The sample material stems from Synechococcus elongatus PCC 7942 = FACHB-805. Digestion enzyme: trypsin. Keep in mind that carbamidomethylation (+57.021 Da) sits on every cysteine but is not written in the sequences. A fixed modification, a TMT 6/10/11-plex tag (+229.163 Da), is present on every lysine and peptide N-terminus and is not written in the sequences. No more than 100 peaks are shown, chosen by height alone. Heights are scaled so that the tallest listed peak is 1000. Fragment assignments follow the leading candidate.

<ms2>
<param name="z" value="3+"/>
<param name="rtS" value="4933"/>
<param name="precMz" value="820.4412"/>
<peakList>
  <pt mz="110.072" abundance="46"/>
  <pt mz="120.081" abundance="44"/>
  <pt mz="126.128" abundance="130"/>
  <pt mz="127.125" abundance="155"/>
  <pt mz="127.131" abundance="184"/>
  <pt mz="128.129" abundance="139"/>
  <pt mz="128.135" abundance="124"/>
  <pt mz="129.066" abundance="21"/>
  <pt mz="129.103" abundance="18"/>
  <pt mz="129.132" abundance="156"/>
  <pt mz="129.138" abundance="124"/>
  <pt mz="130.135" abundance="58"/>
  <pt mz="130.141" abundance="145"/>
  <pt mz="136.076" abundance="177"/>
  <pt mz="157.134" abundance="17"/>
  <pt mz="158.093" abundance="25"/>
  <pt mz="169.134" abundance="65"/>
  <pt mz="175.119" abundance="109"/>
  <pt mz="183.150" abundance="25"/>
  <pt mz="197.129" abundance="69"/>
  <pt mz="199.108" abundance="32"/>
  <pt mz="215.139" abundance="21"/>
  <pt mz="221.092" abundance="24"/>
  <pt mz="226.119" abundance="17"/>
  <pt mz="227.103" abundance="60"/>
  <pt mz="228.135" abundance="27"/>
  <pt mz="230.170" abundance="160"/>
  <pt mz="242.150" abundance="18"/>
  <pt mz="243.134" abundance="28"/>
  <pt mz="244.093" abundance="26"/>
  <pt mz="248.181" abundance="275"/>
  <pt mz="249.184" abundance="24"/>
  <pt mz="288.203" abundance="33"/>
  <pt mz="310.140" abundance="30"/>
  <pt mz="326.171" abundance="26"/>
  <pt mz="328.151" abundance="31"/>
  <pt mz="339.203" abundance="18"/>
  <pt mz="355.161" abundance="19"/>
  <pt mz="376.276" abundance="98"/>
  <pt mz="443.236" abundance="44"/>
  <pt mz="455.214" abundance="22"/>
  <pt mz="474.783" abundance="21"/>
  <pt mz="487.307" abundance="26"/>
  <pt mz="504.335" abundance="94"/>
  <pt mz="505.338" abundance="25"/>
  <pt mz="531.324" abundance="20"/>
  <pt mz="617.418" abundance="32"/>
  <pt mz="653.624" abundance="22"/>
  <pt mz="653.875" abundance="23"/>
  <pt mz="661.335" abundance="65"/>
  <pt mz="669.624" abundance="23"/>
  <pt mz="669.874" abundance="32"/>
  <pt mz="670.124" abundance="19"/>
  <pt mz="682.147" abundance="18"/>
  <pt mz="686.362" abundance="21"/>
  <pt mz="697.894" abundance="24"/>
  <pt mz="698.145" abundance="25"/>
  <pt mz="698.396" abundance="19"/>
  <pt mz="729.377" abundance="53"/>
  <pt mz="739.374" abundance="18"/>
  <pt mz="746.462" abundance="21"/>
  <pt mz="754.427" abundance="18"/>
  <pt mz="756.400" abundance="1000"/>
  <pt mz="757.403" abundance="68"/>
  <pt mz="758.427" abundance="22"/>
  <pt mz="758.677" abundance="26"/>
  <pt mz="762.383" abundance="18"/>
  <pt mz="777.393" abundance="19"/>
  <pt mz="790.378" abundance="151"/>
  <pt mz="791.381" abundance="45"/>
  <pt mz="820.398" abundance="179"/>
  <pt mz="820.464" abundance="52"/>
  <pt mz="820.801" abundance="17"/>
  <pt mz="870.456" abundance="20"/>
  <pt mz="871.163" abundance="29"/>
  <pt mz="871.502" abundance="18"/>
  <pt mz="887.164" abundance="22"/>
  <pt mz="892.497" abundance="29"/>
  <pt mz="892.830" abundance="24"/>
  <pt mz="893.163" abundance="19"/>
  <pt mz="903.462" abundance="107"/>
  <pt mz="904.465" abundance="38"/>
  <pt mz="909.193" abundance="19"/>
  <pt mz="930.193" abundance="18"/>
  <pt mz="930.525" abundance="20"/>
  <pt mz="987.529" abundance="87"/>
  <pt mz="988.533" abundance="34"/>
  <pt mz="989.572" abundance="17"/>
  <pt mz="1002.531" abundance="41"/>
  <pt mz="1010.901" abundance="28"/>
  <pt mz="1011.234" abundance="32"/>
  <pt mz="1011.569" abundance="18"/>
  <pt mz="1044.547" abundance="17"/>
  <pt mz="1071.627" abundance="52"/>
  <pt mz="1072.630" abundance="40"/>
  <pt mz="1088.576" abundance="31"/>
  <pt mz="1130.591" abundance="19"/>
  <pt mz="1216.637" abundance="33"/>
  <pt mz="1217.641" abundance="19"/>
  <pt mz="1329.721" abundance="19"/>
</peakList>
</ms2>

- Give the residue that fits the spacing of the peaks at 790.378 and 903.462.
  Difference 113.084, in line with leucine or isoleucine (L/I) (residue mass 113.084).

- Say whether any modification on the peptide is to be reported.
  No modification to report.

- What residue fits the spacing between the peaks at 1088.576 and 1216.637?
  The gap equals 128.061 and corresponds to glutamine (Q), which has a residue mass of 128.059.

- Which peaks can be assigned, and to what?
  y1 = 175.119 | y6 = 777.393 | y8 = 987.529 | y9 = 1088.576 | y10 = 1216.637 | y11 = 1329.721 | b5 = 661.335 | b6 = 790.378 | b7 = 903.462 | b8 = 1002.531 | b9 = 1130.591 | y1-NH3 = 158.093 | a6 = 762.383 | cleaved tag = 230.170 | reporter = 126.128 | reporter = 127.125 | reporter = 127.131 | reporter = 128.129 | reporter = 128.135 | reporter = 129.132 | reporter = 129.138 | reporter = 130.135 | reporter = 130.141 | b6 isotope = 791.381 | b7 isotope = 904.465 | y8 isotope = 988.533 | y10 isotope = 1217.641

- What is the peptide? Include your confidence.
  SATGDELVQLQTPIQMTLER - secure, 99%

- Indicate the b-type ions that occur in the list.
  b5, b6, b7, b8 and b9.